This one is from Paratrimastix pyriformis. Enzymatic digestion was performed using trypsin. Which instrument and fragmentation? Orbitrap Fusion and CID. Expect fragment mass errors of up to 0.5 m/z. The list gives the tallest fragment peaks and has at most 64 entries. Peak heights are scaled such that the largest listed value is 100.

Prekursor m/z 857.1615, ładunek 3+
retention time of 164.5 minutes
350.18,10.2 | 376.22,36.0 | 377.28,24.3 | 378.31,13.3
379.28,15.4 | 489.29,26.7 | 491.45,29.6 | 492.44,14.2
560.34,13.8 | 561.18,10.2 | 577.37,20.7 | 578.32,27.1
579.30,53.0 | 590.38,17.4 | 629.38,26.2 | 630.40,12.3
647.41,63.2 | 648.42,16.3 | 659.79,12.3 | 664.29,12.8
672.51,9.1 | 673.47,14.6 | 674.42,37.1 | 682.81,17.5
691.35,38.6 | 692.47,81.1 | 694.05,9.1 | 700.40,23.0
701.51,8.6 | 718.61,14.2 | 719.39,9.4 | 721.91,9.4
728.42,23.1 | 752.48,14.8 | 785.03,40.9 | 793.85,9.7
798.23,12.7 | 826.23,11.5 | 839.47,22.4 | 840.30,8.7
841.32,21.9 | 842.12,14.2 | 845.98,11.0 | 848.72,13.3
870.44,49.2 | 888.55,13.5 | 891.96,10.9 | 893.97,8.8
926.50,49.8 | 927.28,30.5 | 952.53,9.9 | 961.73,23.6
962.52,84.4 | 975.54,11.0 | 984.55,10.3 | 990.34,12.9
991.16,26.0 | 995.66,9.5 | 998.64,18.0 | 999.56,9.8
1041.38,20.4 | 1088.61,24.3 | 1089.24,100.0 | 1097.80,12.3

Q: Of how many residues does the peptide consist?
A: It contains 21 residues.

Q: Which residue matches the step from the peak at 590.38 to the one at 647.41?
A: Here the gap is 57.03, a match for glycine (G) with its residue mass of 57.02.

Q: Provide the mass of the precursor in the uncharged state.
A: The neutral mass is 2568.463 Da, from (m/z − 1.00728) × 3.

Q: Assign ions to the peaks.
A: 376.22 -> y1, 489.29 -> y2, 590.38 -> y3, 629.38 -> y4-H2O, 630.40 -> y4-H2O M+1, 647.41 -> y4, 648.42 -> y4 M+1, 673.47 -> y11 2+, 700.40 -> y5-H2O, 718.61 -> y5, 728.42 -> b12 2+, 785.03 -> b13 2+, 841.32 -> b14 2+, 870.44 -> b15 2+, 888.55 -> y7, 926.50 -> b16 2+, 962.52 -> b17 2+, 998.64 -> b8, 999.56 -> b8 M+1

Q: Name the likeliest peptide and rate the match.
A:
#1 (tmt)-LSVGDSPLPEC(cam)ALLGLAGTLK(tmt) [secure]

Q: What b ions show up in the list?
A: b8, b12, b13, b14, b15, b16 and b17.

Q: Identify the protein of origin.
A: Uncharacterized protein (PAPYR_10259, A0ABQ8U979), residues 175 to 195.

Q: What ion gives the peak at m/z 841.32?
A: m/z: 841.32 | Ion: b14 2+ | Description: the first 14 residues (LSVGDSPLPECALL), charge 2+

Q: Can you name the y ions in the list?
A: y1, y2, y3, y4, y5, y7 and y11.